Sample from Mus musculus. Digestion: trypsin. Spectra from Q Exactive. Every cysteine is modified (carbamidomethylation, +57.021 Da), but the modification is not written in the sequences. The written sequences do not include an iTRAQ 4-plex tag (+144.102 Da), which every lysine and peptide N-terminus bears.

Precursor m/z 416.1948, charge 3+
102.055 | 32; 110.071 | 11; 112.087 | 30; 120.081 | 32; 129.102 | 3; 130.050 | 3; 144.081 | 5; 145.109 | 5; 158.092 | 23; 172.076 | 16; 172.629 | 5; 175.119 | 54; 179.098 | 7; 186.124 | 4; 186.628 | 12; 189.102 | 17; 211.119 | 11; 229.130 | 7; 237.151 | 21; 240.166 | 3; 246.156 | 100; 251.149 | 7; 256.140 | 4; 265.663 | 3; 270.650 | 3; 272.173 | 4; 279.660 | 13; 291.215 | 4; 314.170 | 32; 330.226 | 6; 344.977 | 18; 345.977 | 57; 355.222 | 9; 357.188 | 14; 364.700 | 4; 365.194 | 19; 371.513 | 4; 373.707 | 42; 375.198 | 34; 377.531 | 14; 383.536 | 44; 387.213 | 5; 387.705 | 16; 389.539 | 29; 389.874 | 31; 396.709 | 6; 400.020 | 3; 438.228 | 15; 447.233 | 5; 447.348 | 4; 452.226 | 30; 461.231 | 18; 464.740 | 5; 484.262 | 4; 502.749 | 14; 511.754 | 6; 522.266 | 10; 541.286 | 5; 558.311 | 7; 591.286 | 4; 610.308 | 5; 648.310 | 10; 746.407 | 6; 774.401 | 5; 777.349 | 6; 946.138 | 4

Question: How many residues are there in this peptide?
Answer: The peptide is 9 residues long.

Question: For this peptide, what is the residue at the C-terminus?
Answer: Arginine, symbol R.

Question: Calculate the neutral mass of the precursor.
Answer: 1245.563 Da; that is (m/z − 1.00728) times 3.

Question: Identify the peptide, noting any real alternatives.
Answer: AREGS(ph)FEAR
Confidence: secure

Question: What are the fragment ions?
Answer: 102.055 is E immonium | 112.087 is R-17 immonium | 120.081 is F immonium | 145.109 is whole tag | 158.092 is y1-17 | 175.119 is y1 | 179.098 is y3-18^2+ | 186.628 is b2^2+ | 229.130 is y2-17 | 246.156 is y2 | 251.149 is b3^2+ | 279.660 is b4^2+ | 314.170 is b5-98^2+ | 355.222 is b2-17 | 357.188 is y3-18 | 375.198 is y3 | 383.536 is precursor-98^3+ | 387.705 is b6-98^2+ | 452.226 is b7-98^2+ | 484.262 is b3-17 | 522.266 is y4 | 541.286 is b4-17 | 558.311 is b4 | 591.286 is y5-98 | 648.310 is y6-98 | 774.401 is b6-98 | 777.349 is y7-98

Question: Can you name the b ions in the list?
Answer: b2, b3 and b4.